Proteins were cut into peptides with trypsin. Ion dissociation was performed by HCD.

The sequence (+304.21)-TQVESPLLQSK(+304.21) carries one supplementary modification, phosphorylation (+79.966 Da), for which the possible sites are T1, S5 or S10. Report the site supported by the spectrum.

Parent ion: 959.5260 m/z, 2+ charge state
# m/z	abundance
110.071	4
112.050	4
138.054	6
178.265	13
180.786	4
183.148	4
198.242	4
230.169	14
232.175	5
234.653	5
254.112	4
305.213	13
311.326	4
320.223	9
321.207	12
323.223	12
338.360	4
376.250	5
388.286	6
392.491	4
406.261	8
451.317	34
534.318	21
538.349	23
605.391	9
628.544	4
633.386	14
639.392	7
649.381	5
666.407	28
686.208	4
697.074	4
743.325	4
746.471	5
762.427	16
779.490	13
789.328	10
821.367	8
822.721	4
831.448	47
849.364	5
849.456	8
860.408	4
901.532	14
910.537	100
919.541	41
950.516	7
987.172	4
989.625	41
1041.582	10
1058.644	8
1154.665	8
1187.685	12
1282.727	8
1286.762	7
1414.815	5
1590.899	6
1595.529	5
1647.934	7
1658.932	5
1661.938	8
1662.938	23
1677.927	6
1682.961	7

b2 at 534.318, b3 at 633.386 and b4 at 762.427 can be matched with the modification on S5, but not with it on T1. What is seen for y2 at 538.349, y3 at 666.407 and y6 at 989.625 fits S5 and does not fit S10. Assigned site S5: (+304.21)-TQVES(+79.97)PLLQSK(+304.21).

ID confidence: 0.99
Peak identities: tag ion = 305.213, b1 = 406.261, y1 = 451.317, b2 = 534.318, y2 = 538.349, a3 = 605.391, b3 = 633.386, y3-NH3 = 649.381, y3 = 666.407, b4 = 762.427, y4 = 779.490, b5-H3PO4 = 831.448, precursor-H3PO4^2 = 910.537, precursor-H2O^2 = 950.516, y6 = 989.625, b7-H3PO4 = 1041.582, y7-H3PO4 = 1058.644, b8-H3PO4 = 1154.665, y8-H3PO4 = 1187.685, b9-H3PO4 = 1282.727, y9-H3PO4 = 1286.762, y10-H3PO4 = 1414.815